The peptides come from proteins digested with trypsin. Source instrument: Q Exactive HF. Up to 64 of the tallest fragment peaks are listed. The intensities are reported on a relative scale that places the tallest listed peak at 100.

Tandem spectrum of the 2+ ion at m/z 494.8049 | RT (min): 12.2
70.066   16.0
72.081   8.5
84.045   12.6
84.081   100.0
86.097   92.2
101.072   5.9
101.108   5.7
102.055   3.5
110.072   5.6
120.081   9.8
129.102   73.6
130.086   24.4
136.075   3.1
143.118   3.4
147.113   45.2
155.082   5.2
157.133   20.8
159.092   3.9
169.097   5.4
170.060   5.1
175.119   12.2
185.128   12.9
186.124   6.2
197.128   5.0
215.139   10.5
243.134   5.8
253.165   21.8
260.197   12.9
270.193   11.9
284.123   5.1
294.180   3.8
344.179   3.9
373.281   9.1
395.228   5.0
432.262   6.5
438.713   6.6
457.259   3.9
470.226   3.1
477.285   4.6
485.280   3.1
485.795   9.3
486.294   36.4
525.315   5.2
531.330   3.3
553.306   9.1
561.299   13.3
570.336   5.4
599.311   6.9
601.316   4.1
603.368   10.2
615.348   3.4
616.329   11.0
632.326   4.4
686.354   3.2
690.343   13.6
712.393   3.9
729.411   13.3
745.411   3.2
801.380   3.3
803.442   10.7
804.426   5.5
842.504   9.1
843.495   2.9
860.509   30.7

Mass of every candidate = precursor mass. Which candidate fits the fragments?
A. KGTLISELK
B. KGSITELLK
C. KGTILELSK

Candidate B, KGSITELLK. Matching b and y ions: 6 for A, 9 for B and 4 for C.

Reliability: 99%
Fragment assignments: {"imm. E-H2O": 84.045, "imm. K-NH3": 84.081, "imm. L/I": 86.097, "a1": 101.108, "imm. E": 102.055, "y1-H2O": 129.102, "y1-NH3": 130.086, "y1": 147.113, "b2-NH3": 169.097, "b2": 186.124, "IT-H2O internal": 197.128, "IT internal": 215.139, "EL internal": 243.134, "y2": 260.197, "ITE internal": 344.179, "y3": 373.281, "precursor-H2O++": 485.795, "precursor-NH3++": 486.294, "b6-NH3": 599.311, "y5": 603.368, "b6": 616.329, "b7-NH3": 712.393, "b7": 729.411, "b8": 842.504, "y8": 860.509}